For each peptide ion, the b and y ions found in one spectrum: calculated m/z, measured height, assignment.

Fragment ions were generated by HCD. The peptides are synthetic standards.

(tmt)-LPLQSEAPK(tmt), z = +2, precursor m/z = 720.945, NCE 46
343.254: 62 "b1"; 376.276: 39 "y1";
440.307: 10 "b2"; 473.328: 100 "y2";
544.366: 19 "y3"; 553.391: 9 "b3";
673.408: 5 "y4"; 681.450: 6 "b4";
760.440: 8 "y5"; 768.482: 4 "b5";
888.499: 2 "y6"; 897.524: 4 "b6";
1001.583: 1 "y7"; 1098.636: 2 "y8"

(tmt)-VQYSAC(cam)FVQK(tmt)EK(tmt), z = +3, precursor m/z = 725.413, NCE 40
329.239: 100 "b1"; 376.276: 67 "y1";
457.297: 93 "b2"; 495.821: 14 "y4++";
505.318: 45 "y2"; 618.889: 10 "y6++";
620.361: 39 "b3"; 698.905: 12 "y7++";
707.393: 34 "b4"; 777.939: 20 "y9++";
778.430: 55 "b5"; 859.471: 19 "y10++";
862.576: 24 "y3"; 923.500: 15 "y11++";
938.460: 52 "b6"; 990.635: 24 "y4";
1085.529: 37 "b7"; 1089.703: 12 "y5";
1184.597: 24 "b8"; 1312.656: 18 "b9"

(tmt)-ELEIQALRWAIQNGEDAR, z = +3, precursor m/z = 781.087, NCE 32
175.119: 14 "y1"; 246.156: 93 "y2";
359.213: 7 "b1"; 361.183: 5 "y3";
472.297: 4 "b2"; 547.247: 3 "y5";
591.856: 10 "b8++"; 601.339: 12 "b3";
661.290: 3 "y6"; 684.896: 2 "b9++";
714.424: 6 "b4"; 720.414: 8 "b10++";
776.956: 8 "b11++"; 789.349: 4 "y7";
840.985: 6 "b12++"; 842.482: 6 "b5";
870.961: 7 "y15++"; 898.007: 4 "b13++";
902.433: 5 "y8"; 913.519: 6 "b6";
926.518: 2 "b14++"; 935.482: 4 "y16++";
973.470: 4 "y9"; 991.039: 10 "b15++";
992.024: 14 "y17++"; 1026.603: 3 "b7";
1048.552: 100 "b16++"; 1084.071: 9 "b17++";
1159.549: 9 "y10"

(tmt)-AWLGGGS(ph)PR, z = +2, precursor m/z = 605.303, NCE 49
175.119: 100 "y1"; 272.172: 96 "y2";
301.207: 98 "b1"; 487.287: 50 "b2";
600.371: 19 "b3"; 657.392: 13 "b4";
714.414: 9 "b5"; 771.435: 4 "b6"